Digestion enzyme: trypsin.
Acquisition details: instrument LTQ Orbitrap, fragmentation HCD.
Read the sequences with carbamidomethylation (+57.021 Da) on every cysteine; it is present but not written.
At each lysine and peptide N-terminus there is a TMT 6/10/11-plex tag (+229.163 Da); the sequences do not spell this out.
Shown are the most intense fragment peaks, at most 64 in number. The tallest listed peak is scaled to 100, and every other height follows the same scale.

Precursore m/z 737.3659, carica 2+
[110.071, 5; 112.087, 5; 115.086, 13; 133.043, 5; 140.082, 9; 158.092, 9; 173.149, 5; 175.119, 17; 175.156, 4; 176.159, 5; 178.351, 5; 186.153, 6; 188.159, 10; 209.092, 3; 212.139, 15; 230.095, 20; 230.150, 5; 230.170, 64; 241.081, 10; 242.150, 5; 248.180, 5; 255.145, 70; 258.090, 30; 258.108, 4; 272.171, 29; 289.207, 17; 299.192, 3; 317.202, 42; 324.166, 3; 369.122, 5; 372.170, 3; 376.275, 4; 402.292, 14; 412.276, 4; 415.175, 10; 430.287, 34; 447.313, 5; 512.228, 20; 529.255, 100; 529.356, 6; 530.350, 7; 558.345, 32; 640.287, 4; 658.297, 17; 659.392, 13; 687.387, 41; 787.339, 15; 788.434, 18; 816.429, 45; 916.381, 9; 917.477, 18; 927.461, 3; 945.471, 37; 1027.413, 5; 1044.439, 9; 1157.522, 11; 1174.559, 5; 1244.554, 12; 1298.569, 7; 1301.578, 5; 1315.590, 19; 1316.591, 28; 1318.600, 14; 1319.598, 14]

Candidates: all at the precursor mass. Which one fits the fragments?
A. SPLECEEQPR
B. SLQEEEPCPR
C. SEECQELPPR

Selected: B, SLQEEEPCPR. Matches among the b and y ions: 5 for A, 14 for B and 4 for C.

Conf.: 0.99
Peak identities:
ion	m/z
immonium R-NH3	112.087
immonium C(cam)	133.043
y1-NH3	158.092
y1	175.119
int. PC-CO	230.095
intact tag	230.170
int. LQ	242.150
y2-NH3	255.145
int. PC	258.090
int. QE	258.108
y2	272.171
a1	289.207
b1	317.202
a2	402.292
b2-H2O	412.276
y3-NH3	415.175
b2	430.287
y4-NH3	512.228
y4	529.255
a3	530.350
b3	558.345
y5-H2O	640.287
y5	658.297
a4	659.392
b4	687.387
y6	787.339
a5	788.434
b5	816.429
y7	916.381
a6	917.477
b6-H2O	927.461
b6	945.471
y8-NH3	1027.413
y8	1044.439
y9	1157.522